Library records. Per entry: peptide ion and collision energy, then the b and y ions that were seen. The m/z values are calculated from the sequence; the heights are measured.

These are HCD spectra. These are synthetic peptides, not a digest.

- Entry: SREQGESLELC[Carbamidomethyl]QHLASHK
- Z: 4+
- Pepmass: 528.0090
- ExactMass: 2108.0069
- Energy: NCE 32
质荷比,相对强度,归属
1222.600,2,y10
1093.557,3,y9
1016.464,3,b9
980.473,9,y8
887.422,8,b8
834.394,3,b14++
820.442,9,y7
776.383,5,y13++
774.338,38,b7
711.862,47,y12++
692.384,17,y6
687.306,40,b6
668.346,33,y11++
611.803,100,y10++
558.263,40,b5
555.325,10,y5
547.282,73,y9++
501.242,23,b4
490.740,35,y8++
474.910,2,y12+++
445.899,4,y11+++
442.241,15,y4
410.725,4,y7++
387.672,7,b7++
373.183,9,b3
371.204,11,y3
365.191,2,y9+++
346.696,2,y6++
344.156,7,b6++
284.172,8,y2
279.635,6,b5++
251.124,2,b4++
244.140,9,b2
147.113,14,y1

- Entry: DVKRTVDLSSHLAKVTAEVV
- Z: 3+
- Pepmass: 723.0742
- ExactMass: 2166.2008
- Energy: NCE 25
质荷比,相对强度,归属
1025.568,37,b19++
976.034,100,b18++
929.567,11,y9
911.513,14,b17++
875.994,22,b16++
825.470,24,b15++
816.483,16,y8
814.442,18,b7
711.889,13,b13++
677.390,27,y13++
676.370,40,b12++
619.828,22,b11++
217.155,36,y2
118.086,12,y1

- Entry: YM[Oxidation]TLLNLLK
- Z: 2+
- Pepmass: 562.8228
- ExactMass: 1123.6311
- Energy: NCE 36
质荷比,相对强度,归属
961.575,11,y8
814.540,100,y7
752.365,4,b6
713.492,49,y6
600.408,75,y5
525.238,4,b4
487.324,53,y4
412.154,21,b3
373.281,34,y3
311.106,61,b2
260.197,69,y2
147.113,65,y1

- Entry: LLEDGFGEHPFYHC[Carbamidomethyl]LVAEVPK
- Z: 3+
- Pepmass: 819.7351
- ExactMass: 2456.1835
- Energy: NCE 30
质荷比,相对强度,归属
1459.740,12,y12
1172.557,11,y20++
1116.015,44,y19++
1107.520,13,b19++
1057.986,10,b18++
1051.494,32,y18++
998.458,5,b9
993.980,25,y17++
993.464,5,b17++
965.469,7,y16++
957.946,7,b16++
915.497,10,y8
908.412,7,b15++
891.935,16,y15++
863.424,5,y14++
851.870,7,b14++
798.903,9,y13++
755.466,5,y7
730.374,18,y12++
642.382,6,y6
543.314,13,y5
526.781,7,y9++
472.277,5,y4
471.245,4,b4
356.218,6,b3
343.234,13,y3
244.166,100,y2
227.175,55,b2
147.113,14,y1

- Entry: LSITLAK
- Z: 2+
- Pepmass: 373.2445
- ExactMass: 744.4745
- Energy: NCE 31
质荷比,相对强度,归属
632.398,100,y6
545.366,43,y5
432.282,48,y4
415.255,8,b4
331.234,27,y3
218.150,42,y2
201.123,29,b2
147.113,23,y1

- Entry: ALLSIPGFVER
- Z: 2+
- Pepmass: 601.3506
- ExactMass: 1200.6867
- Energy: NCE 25
质荷比,相对强度,归属
1017.573,9,y9
904.489,22,y8
817.457,8,y7
704.373,100,y6
509.290,8,y9++
498.329,12,b5
385.245,12,b4
298.213,13,b3
185.128,19,b2
175.119,2,y1

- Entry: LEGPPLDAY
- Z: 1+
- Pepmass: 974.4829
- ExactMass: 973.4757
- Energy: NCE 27
质荷比,相对强度,归属
861.399,3,y8
793.409,23,b8
732.356,61,y7
722.372,21,b7
675.335,100,y6
607.345,24,b6
578.282,20,y5
494.261,19,b5
481.229,1,y4
397.208,11,b4
368.145,1,y3
300.155,8,b3
243.134,1,b2
182.081,1,y1

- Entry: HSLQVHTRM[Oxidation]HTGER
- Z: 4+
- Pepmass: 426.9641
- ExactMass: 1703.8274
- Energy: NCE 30
质荷比,相对强度,归属
684.333,36,y11++
620.304,39,y10++
599.290,32,y5
570.770,58,y9++
565.309,40,b5
523.263,26,y13+++
502.241,85,y8++
480.262,9,b8++
466.241,89,b4
462.231,79,y4
402.212,100,b7++
380.849,11,y9+++
369.522,8,b9+++
361.183,82,y3
351.688,12,b6++
338.182,34,b3
300.148,9,y5++
233.624,12,b4++
225.098,58,b2
175.119,53,y1

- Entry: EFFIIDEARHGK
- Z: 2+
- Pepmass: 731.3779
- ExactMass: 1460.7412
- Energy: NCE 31
质荷比,相对强度,归属
1315.643,1,b11
1258.621,3,b10
1185.637,20,y10
1121.563,5,b9
1038.569,36,y9
965.461,1,b8
925.485,99,y8
894.424,1,b7
812.401,77,y7
765.382,1,b6
697.374,41,y6
666.857,10,y11++
658.325,6,b11++
650.355,2,b5
629.814,1,b10++
593.322,41,y10++
568.331,26,y5
561.285,1,b9++
537.271,17,b4
519.788,20,y9++
497.294,9,y4
463.246,15,y8++
424.187,81,b3
406.704,3,y7++
349.191,1,y6++
341.193,14,y3
277.118,100,b2
204.134,15,y2
147.113,5,y1

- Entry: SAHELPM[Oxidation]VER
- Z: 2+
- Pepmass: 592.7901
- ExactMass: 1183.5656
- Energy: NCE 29
质荷比,相对强度,归属
1026.504,2,y8
1010.461,1,b9
889.445,37,y7
760.402,30,y6
647.318,55,y5
550.265,1,y4
549.274,5,y9++
538.262,28,b5
513.755,100,y8++
425.178,49,b4
403.230,3,y3
304.162,2,y2
296.135,36,b3
175.119,40,y1
159.076,4,b2